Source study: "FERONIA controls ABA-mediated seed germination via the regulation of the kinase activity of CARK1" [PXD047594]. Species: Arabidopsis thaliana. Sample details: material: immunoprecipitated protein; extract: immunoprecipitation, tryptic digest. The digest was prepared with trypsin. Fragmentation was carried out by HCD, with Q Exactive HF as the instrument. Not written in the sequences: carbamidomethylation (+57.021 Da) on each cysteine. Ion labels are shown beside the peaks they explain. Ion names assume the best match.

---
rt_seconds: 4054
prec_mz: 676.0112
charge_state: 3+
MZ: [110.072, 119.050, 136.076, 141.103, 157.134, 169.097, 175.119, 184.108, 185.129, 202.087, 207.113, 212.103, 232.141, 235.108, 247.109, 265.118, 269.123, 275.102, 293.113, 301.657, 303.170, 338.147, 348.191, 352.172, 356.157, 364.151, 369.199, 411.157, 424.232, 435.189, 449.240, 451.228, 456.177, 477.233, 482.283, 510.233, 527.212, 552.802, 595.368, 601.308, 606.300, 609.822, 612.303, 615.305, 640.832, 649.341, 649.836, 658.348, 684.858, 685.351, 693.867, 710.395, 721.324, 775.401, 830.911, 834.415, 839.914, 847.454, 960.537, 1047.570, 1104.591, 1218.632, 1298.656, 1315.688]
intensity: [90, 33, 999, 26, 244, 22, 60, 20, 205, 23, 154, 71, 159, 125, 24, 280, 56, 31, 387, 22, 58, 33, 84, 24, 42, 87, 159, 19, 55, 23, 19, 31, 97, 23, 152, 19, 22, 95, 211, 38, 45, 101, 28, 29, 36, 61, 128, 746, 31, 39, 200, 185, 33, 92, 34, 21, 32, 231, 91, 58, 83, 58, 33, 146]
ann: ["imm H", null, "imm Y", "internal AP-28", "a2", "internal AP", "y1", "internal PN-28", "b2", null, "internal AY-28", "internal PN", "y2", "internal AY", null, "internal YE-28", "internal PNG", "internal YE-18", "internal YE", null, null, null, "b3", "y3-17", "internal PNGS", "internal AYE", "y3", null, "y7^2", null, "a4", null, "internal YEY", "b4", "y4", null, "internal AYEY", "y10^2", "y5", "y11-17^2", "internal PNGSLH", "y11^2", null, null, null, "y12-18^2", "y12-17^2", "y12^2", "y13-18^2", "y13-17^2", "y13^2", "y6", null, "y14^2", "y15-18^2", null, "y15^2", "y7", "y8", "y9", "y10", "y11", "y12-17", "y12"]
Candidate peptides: {"LAYEYAPNGSLHDILHGR": "99%"}
Formula: C91H136N26O27 | Bonds covered: 16 of 17 | Taxon: Arabidopsis thaliana | Precursor neutral mass: 2025.012 Da | Termini: one end was not made by the enzyme